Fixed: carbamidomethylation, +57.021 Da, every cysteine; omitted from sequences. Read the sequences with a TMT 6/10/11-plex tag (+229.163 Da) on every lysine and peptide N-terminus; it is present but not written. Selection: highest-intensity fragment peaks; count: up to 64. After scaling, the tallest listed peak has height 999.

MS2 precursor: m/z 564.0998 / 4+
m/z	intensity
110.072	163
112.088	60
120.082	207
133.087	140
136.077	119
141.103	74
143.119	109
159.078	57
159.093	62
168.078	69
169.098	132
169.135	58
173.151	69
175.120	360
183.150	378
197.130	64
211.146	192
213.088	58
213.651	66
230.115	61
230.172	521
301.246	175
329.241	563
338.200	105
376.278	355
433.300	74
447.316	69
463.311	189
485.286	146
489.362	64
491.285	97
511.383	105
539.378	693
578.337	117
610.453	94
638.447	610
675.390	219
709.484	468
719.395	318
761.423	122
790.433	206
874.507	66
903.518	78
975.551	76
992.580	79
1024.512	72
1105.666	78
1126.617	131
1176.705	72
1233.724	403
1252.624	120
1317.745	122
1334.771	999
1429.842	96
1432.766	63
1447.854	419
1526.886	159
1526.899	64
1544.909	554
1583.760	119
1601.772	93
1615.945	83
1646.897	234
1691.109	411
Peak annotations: immonium H at 110.07; immonium R-NH3 at 112.09; int. AP-CO at 141.10; int. TG at 159.08; int. AP at 169.10; int. PV-CO at 169.14; y1 at 175.12; int. PL-CO at 183.15; int. PV at 197.13; int. PL at 211.15; int. TGA at 230.12; cleaved tag at 230.17; a1 at 301.25; b1 at 329.24; y4 at 485.29; a3 at 511.38; b3 at 539.38; a4 at 610.45; b4 at 638.45; b5 at 709.48; y6-NH3 at 761.42; y7-NH3 at 874.51; y8-NH3 at 975.55; y8 at 992.58; y9 at 1105.67; y10 at 1176.71; y11 at 1233.72; y12-NH3 at 1317.75; y12 at 1334.77; y13-H2O at 1429.84; y13 at 1447.85; y14-H2O at 1526.89; y14 at 1544.91; y15 at 1615.95
Interpretation: VPLVAPLTGAITLHRPVNR (0.99)
Mods: only the fixed ones
Chemical formula: C100[13C]4H178N29[15N]O25
Theoretical neutral mass: 2252.3684 Da
Precursor mass error: +0.8 ppm
Intensity explained: 67%
From protein: ABC transporter permease (H16_B0061, Q0K557)
Location: 125-143
Species: Cupriavidus necator
Order not fixed by the main ion series: P2-L3, T12-R15, P16-N18

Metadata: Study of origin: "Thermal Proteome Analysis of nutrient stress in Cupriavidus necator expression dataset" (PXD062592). The biological material was derived from Cupriavidus necator H16. The sample: strain: H16; material: cells. Proteolytic enzyme: trypsin. The mass spectrometer was Q Exactive. Fragments with a clear isotope pattern were recalculated as singly charged ions.